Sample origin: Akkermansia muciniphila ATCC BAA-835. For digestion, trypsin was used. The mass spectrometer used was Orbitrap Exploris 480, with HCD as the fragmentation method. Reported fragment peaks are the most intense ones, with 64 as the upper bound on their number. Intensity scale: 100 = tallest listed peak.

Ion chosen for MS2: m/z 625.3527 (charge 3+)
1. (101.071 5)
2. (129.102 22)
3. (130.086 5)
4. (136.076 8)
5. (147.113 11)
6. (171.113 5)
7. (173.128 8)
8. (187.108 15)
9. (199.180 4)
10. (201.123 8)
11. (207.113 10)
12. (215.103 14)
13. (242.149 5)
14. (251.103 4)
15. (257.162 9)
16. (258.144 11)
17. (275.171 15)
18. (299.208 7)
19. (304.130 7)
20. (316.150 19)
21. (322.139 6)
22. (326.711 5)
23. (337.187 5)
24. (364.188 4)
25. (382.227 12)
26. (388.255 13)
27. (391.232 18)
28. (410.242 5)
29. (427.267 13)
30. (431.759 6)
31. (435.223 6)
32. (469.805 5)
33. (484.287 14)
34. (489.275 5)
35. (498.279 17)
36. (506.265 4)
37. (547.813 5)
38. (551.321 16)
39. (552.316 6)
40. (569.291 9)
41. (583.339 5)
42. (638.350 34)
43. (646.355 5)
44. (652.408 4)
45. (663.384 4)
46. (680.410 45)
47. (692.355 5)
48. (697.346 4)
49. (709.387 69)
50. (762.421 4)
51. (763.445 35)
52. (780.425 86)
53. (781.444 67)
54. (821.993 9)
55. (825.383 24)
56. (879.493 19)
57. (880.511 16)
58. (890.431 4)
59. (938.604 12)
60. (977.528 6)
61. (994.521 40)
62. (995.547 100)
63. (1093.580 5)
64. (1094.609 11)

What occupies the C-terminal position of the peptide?
The residue is lysine (K).

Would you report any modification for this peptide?
No modifications to list.

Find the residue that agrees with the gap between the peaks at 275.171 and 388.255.
Spacing 113.084 -> leucine or isoleucine (L/I), residue mass 113.084.

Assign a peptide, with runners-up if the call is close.
- KAVQGPVTVDVAASYLQK - 99%

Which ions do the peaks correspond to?
imm(Q) at 101.071 | y1-H2O at 129.102 | y1-NH3 at 130.086 | imm(Y) at 136.076 | y1 at 147.113 | int. AV at 171.113 | int. VT-CO at 173.128 | int. VD-CO at 187.108 | int. VT at 201.123 | int. VD at 215.103 | int. LQ at 242.149 | int. SY at 251.103 | y2-H2O at 257.162 | y2-NH3 at 258.144 | y2 at 275.171 | b3 at 299.208 | int. ASY-H2O at 304.130 | int. TVD at 316.150 | int. ASY at 322.139 | int. SYL at 364.188 | b8-H2O++ at 382.227 | y3 at 388.255 | b8++ at 391.232 | b4-NH3 at 410.242 | b4 at 427.267 | b9-H2O++ at 431.759 | int. ASYL at 435.223 | b5 at 484.287 | b10-H2O++ at 489.275 | b10++ at 498.279 | b11++ at 547.813 | y4 at 551.321 | b12++ at 583.339 | y5 at 638.350 | b7-NH3 at 663.384 | b7 at 680.410 | y6-NH3 at 692.355 | y6 at 709.387 | y7-H2O at 762.421 | b8-H2O at 763.445 | y7 at 780.425 | y8 at 879.493 | y9 at 994.521 | b10 at 995.547 | y10 at 1093.580 | b11 at 1094.609

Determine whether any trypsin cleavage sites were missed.
Cleavage was missed after K1, for a total of 1.

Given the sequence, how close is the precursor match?
Theory gives m/z 625.3509; the error is then +2.9 ppm.

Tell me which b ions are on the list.
b3, b4, b5, b7, b8, b10, b11 and b12.

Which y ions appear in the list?
y1, y2, y3, y4, y5, y6, y7, y8, y9 and y10.